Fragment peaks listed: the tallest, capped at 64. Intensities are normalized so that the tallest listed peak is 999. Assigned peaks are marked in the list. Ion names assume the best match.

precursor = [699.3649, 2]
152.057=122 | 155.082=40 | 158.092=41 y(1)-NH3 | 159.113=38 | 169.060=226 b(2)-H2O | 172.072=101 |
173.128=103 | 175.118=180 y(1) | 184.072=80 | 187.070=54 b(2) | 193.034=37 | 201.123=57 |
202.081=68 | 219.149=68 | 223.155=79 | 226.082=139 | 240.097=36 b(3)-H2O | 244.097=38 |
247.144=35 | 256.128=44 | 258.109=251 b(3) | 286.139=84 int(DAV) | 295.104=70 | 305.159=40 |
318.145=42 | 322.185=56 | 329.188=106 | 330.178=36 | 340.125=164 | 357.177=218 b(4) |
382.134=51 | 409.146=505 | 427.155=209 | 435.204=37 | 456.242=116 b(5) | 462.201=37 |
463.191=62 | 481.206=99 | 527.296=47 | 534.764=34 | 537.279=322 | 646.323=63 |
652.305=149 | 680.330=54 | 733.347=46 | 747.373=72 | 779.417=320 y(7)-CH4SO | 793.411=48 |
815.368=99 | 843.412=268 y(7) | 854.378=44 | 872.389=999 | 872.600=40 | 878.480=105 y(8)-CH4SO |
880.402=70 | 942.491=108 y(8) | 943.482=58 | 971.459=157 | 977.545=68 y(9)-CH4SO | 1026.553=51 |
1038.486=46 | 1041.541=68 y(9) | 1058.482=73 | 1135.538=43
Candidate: ADAVVVPVNPM[+15.9949]NR
Confidence: almost certain
Modified residues: oxidation on M11; Elemental formula: C59H100N18O19S; Calculated mass: 1396.7133 Da; Precursor mass error: +1.4 ppm; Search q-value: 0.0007; Source protein: Long-chain-fatty-acid-CoA ligase (Acyl-CoA synthetase (AMP-forming)/AMP-acid ligase II) (fadD, Q1LK14); Species: Cupriavidus metallidurans; Residues whose order the peaks leave open: A1-D2, P7-N12

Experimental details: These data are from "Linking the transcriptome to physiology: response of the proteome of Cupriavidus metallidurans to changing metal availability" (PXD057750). The biological material was derived from Cupriavidus metallidurans CH34. The sample: medium: Tris-buffered mineral salt medium with sodium gluconate. The enzyme used for digestion was trypsin. Data were collected with HCD fragmentation on Orbitrap Exploris 480.